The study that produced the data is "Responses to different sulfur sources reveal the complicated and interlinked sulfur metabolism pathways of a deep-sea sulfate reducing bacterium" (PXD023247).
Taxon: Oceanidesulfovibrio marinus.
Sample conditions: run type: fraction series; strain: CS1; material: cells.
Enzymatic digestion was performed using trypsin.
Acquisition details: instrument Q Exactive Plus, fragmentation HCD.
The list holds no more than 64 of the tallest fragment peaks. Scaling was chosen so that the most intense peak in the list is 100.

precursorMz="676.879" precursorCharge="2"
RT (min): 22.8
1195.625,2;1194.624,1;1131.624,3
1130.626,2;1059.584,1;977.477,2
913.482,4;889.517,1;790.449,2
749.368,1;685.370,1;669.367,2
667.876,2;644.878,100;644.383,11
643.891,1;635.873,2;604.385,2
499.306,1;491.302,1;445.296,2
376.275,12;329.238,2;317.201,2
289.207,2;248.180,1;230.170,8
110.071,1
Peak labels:
376.275	y1
491.302	y2
604.385	y3
790.449	y5
889.517	y6
317.201	b1
749.368	b5
977.477	b7
499.306	b3-CH4SO
685.370	b5-CH4SO
913.482	b7-CH4SO
289.207	a1
644.878	precursor-CH4SO^2
667.876	precursor-H2O^2
230.170	tag ion
Best candidate: (+229.16)-SM(+15.99)VGELDK(+229.16) [0.99]
Modifications: a TMT 6/10/11-plex tag on the N-terminus, oxidation on M2 and a TMT 6/10/11-plex tag on K8
Elemental formula: C52[13C]8H103N11[15N]2O19S
Calculated mass: 1351.7423 Da
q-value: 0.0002
Measured neutral mass: 1351.743 Da
Order not fixed by the main ion series: G4-E5